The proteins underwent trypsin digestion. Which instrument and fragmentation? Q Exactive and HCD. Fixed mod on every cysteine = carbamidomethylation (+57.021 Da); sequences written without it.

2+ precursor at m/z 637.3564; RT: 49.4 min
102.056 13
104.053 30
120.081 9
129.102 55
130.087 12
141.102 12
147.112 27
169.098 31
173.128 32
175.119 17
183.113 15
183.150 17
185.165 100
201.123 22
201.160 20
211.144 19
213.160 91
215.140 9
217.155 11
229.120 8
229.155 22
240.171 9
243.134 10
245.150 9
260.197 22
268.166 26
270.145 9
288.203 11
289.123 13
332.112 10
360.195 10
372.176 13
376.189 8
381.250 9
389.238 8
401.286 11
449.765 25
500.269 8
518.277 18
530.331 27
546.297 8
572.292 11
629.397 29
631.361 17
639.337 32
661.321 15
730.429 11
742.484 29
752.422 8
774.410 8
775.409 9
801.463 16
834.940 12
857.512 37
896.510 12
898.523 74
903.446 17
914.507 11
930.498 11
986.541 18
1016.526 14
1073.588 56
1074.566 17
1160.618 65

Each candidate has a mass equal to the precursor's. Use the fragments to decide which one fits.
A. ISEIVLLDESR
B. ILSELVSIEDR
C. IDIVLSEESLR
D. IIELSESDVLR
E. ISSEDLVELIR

E. Matched b and y fragment ions: 4 for A, 2 for B, 4 for C, 3 for D and 11 for E.

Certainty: almost certain, 99%
Fragment annotation: 102.056 E immonium; 173.128 a2; 175.119 y1; 183.113 b2-H2O; 201.123 b2; 270.145 b3-H2O; 288.203 y2; 332.112 int SED; 401.286 y3; 530.331 y4; 572.292 y10-NH3++; 629.397 y5; 742.484 y6; 857.512 y7; 986.541 y8; 1073.588 y9; 1160.618 y10